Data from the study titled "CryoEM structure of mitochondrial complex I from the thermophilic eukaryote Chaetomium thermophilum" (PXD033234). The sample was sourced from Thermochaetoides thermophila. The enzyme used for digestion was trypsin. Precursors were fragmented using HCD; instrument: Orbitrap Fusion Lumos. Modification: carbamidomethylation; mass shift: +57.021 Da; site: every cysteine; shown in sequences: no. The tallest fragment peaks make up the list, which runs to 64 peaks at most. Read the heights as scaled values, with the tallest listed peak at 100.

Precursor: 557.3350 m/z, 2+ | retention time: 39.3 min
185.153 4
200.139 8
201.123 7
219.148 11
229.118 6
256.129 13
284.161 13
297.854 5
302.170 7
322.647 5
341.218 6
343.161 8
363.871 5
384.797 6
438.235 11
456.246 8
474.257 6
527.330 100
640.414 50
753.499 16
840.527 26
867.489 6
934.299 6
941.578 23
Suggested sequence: ATTSLIPLAAR (0.99)
Modified residues: none; Theoretical neutral mass: 1112.6554 Da; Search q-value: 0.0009; Organism: Chaetomium thermophilum; Observed mass: 1112.655 Da; Cleavage: one end was not made by the enzyme
Ion assignments:
  201.123 internal SL
  256.129 b3-18
  284.161 internal TSL-18
  302.170 internal TSL
  343.161 b4-18
  456.246 b5-18
  474.257 b5
  527.330 y5
  640.414 y6
  753.499 y7
  840.527 y8
  941.578 y9